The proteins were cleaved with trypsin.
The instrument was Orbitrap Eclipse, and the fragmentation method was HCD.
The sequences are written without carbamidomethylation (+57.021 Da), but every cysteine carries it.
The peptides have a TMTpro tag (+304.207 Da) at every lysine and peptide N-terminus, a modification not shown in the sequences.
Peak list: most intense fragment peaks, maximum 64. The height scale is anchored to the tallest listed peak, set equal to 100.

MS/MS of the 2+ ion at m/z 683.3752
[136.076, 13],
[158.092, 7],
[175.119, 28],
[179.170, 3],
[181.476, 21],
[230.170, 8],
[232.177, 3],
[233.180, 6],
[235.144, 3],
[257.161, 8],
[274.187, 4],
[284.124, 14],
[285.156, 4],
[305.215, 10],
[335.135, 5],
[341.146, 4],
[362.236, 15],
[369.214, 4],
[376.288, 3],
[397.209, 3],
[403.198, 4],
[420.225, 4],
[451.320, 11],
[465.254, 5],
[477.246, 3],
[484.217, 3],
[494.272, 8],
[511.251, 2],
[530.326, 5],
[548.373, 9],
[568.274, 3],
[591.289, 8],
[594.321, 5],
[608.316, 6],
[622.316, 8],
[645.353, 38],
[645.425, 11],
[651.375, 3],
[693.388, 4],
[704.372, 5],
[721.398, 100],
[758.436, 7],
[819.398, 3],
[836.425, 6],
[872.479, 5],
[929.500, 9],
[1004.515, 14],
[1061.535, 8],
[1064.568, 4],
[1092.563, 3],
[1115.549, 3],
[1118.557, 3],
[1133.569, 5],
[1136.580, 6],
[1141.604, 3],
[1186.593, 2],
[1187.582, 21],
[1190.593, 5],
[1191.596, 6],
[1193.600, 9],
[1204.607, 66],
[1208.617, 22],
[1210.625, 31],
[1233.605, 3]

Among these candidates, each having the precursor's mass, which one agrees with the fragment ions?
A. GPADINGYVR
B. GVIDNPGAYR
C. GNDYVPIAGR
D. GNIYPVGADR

A. The b and y ions that match come to 14 for A, 3 for B, 4 for C and 3 for D.

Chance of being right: 0.99
Fragment ions:
m/z 175.12: y1+ +R
m/z 274.19: y2+ +V
m/z 494.27: y4+ +GY
m/z 608.32: y5+ +N
m/z 721.40: y6+ +I
m/z 836.43: y7+ +D
m/z 1004.52: y9+ +PA
m/z 362.24: b1+ +G
m/z 530.33: b3+ +PA
m/z 645.35: b4+ +D
m/z 758.44: b5+ +I
m/z 872.48: b6+ +N
m/z 929.50: b7+ +G
m/z 1092.56: b8+ +Y
m/z 158.09: y1-NH3+
m/z 257.16: y2-NH3+
m/z 420.23: y3-NH3+
m/z 477.25: y4-NH3+
m/z 591.29: y5-NH3+
m/z 704.37: y6-NH3+
m/z 819.40: y7-NH3+
m/z 1064.57: a8+
m/z 284.12: int(PAD)
m/z 285.16: int(ING)
m/z 335.14: int(NGY)
m/z 397.21: int(PADI)
m/z 511.25: int(PADIN)
m/z 568.27: int(PADING)
m/z 136.08: imm. Y
m/z 305.22: whole tag